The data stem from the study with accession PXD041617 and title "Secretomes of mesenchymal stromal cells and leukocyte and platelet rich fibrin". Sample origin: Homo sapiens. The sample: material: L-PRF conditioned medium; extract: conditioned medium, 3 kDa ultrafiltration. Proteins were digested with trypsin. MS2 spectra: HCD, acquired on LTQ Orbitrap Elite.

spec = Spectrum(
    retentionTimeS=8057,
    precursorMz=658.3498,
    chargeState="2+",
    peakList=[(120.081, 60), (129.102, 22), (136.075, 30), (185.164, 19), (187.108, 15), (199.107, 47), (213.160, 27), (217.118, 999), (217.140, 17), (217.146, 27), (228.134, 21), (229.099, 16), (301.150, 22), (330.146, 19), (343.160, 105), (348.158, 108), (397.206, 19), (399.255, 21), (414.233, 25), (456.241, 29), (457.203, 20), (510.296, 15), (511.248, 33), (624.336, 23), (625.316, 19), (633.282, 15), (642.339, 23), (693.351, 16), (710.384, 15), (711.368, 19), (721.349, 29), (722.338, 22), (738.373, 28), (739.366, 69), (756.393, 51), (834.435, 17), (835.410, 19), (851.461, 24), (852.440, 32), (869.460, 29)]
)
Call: LNDLNSVLVMPT, 99%
Mods: none; Theoretical neutral mass: 1314.6853 Da; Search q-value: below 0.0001; Organism: Homo sapiens; Measured neutral mass: 1314.685 Da; Peptide ends: one end was not made by the enzyme
Ions assigned: 217.118 -> y2, 348.158 -> y3, 343.160 -> b3, 739.366 -> b7-17, 756.393 -> b7, 199.107 -> y2-18, 852.440 -> b8-17, 456.241 -> b4, 738.373 -> b7-18, 213.160 -> internal VL, 414.233 -> internal LNSV, 851.461 -> b8-18, 301.150 -> internal NSV, 228.134 -> b2, 457.203 -> internal NDLN, 185.164 -> internal VL-28, 330.146 -> y3-18, 229.099 -> internal MP, 187.108 -> internal SV